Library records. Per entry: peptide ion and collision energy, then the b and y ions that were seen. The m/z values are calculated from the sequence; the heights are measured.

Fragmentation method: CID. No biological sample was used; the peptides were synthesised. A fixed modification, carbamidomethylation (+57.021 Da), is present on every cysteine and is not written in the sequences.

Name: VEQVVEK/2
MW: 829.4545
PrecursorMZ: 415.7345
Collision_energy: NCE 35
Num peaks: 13
147.113 5 y1
229.118 43 b2
237.650 1 y4++
276.155 6 y2
357.177 11 b3
366.200 4 y6++
375.224 15 y3
456.245 6 b4
474.292 16 y4
555.314 5 b5
602.351 100 y5
684.356 8 b6
731.393 20 y6

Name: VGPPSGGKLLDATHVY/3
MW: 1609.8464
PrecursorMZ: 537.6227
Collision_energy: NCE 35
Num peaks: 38
157.097 1 b2
182.081 5 y1
254.150 6 b3
260.132 1 y4++
281.150 6 y2
295.650 1 y5++
340.690 1 b8++
351.203 3 b4
353.164 2 y6++
397.232 5 b9++
409.706 4 y7++
418.208 3 y3
438.235 3 b5
453.774 20 b10++
466.248 4 y8++
495.256 2 b6
511.287 10 b11++
519.256 10 y4
530.295 1 y9++
546.806 1 b12++
552.278 1 b7
558.806 4 y10++
590.293 9 y5
597.330 1 b13++
630.833 19 y12++
665.859 22 b14++
679.359 98 y13++
705.320 34 y6
715.394 29 b15++
727.886 79 y14++
756.396 100 y15++
793.457 4 b9
818.404 6 y7
906.541 2 b10
931.488 2 y8
1021.568 1 b11
1173.626 1 y11
1193.652 1 b13

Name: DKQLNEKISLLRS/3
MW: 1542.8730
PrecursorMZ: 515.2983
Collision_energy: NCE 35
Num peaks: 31
243.140 1 b4++
244.129 9 b2
262.151 2 y2
288.179 1 y5++
300.161 1 b5++
344.721 6 y6++
364.682 1 b6++
372.188 11 b3
375.235 13 y3
408.769 8 y7++
428.730 3 b7++
473.290 4 y8++
485.272 34 b4
488.319 21 y4
528.788 2 b9++
530.311 10 y9++
575.351 100 y5
585.330 3 b10++
586.854 46 y10++
599.315 3 b5
650.883 42 y11++
688.435 44 y6
719.922 2 b12++
728.357 7 b6
816.530 3 y7
856.452 14 b7
945.573 1 y8
969.536 1 b8
1056.568 1 b9
1059.616 1 y9
1172.700 1 y10

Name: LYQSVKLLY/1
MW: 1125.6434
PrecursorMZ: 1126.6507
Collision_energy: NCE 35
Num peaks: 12
405.213 2 b3
408.249 1 y3
492.245 2 b4
536.344 9 y4
591.314 9 b5
635.413 2 y5
719.409 5 b6
722.445 2 y6
832.493 59 b7
850.503 1 y7
945.577 100 b8
1013.567 1 y8

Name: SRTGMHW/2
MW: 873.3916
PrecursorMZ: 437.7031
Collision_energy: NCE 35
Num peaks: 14
205.097 23 y1
244.140 4 b2
265.613 1 y4++
267.129 1 b5++
316.136 2 y5++
335.658 100 b6++
342.156 18 y2
394.187 5 y6++
402.210 8 b4
473.197 2 y3
530.218 2 y4
533.250 48 b5
631.266 7 y5
670.309 82 b6

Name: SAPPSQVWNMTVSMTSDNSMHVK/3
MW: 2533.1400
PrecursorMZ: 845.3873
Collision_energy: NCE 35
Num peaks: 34
246.181 1 y2
256.129 1 b3
301.160 1 y5++
353.182 1 b4
358.181 1 y6++
383.240 1 y3
415.695 1 y7++
440.214 1 b5
459.211 1 y8++
514.281 2 y4
568.273 2 b6
601.313 1 y5
667.341 8 b7
668.305 3 y12++
715.356 5 y6
718.829 3 y13++
830.383 5 y7
853.420 1 b8
917.415 6 y8
934.410 18 y16++
967.463 1 b9
983.945 18 y17++
1018.462 3 y9
1047.974 7 y18++
1091.490 8 y19++
1140.016 100 y20++
1144.990 3 b21++
1149.503 2 y10
1188.543 53 y21++
1236.535 3 y11
1298.620 1 b12
1335.603 1 y12
1516.692 1 b14
1867.814 1 y16

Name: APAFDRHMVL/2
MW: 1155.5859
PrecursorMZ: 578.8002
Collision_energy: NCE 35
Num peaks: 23
169.097 1 b2
231.170 5 y2
240.134 2 b3
328.189 1 y5++
362.211 2 y3
387.203 1 b4
398.198 4 b7++
459.237 2 y7++
463.719 54 b8++
494.755 7 y8++
499.270 28 y4
502.230 6 b5
513.253 100 b9++
543.282 23 y9++
655.371 8 y5
658.331 2 b6
770.398 5 y6
795.390 10 b7
917.466 7 y7
926.430 7 b8
988.503 6 y8
1025.499 1 b9
1085.556 1 y9

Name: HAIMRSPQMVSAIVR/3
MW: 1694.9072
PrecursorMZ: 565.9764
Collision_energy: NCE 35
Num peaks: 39
175.119 2 y1
194.139 1 y3++
209.103 12 b2
227.118 1 b4++
273.174 1 y5++
274.187 1 y2
305.168 2 b5++
322.187 3 b3
348.684 2 b6++
387.271 1 y3
388.228 1 y7++
397.211 1 b7++
452.258 1 y8++
453.228 2 b4
458.309 2 y4
461.240 5 b8++
500.784 2 y9++
526.760 8 b9++
545.341 19 y5
576.294 3 b10++
609.329 1 b5
622.351 4 y11++
644.409 4 y6
655.329 4 b12++
687.871 27 y12++
696.361 2 b6
711.871 5 b13++
744.413 100 y13++
761.405 2 b14++
775.449 4 y7
779.931 69 y14++
793.414 1 b7
903.508 1 y8
921.472 1 b8
1000.561 1 y9
1052.513 1 b9
1087.593 1 y10
1151.581 1 b10
1309.650 1 b12

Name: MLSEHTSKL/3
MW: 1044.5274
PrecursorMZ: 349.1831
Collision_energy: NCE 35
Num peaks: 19
132.102 1 y1
174.118 1 y3++
224.642 1 y4++
245.132 13 b2
260.197 1 y2
293.171 3 y5++
299.636 3 b5++
332.164 1 b3
357.693 1 y6++
401.209 87 y7++
457.724 100 b8++
457.751 100 y8++
461.206 1 b4
585.336 1 y5
598.265 1 b5
699.313 1 b6
714.378 1 y6
786.345 1 b7
801.410 1 y7

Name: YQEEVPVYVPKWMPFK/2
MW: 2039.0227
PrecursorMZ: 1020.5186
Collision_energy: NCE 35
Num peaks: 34
292.129 1 b2
294.181 1 y2
391.234 4 y3
421.172 3 b3
522.274 3 y4
550.214 6 b4
598.320 1 y9++
649.283 10 b5
666.845 1 b11++
696.381 8 y11++
708.354 2 y5
745.915 1 y12++
746.336 3 b6
810.436 3 y13++
836.449 1 y6
845.404 2 b7
874.958 4 y14++
933.502 27 y7
947.466 2 b15++
1008.467 4 b8
1032.570 8 y8
1107.536 9 b9
1195.633 7 y9
1204.589 1 b10
1294.702 1 y10
1332.683 1 b11
1391.754 100 y11
1490.823 5 y12
1518.763 2 b12
1619.865 1 y13
1649.803 6 b13
1746.856 1 b14
1748.908 1 y14
1893.924 1 b15

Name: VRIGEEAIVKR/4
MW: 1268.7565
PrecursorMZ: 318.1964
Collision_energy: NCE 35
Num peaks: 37
101.743 1 y2+++
128.592 3 b2++
134.766 1 y3+++
152.111 1 y2++
172.460 1 y4+++
175.119 2 y1
185.134 3 b3++
196.139 1 y5+++
201.645 2 y3++
213.645 3 b4++
239.154 13 y6+++
256.177 18 b2
258.187 2 y4++
278.166 7 b5++
282.168 1 y7+++
293.705 12 y5++
303.214 3 y2
338.870 15 y9+++
342.687 1 b6++
358.227 29 y6++
365.889 1 b10+++
369.261 4 b3
378.206 1 b7++
390.903 100 y10+++
402.282 3 y3
422.748 23 y7++
426.282 4 b4
434.748 1 b8++
451.259 23 y8++
484.282 1 b9++
507.801 10 y9++
515.366 1 y4
548.330 1 b10++
555.325 1 b5
586.404 1 y5
715.446 1 y6
755.405 1 b7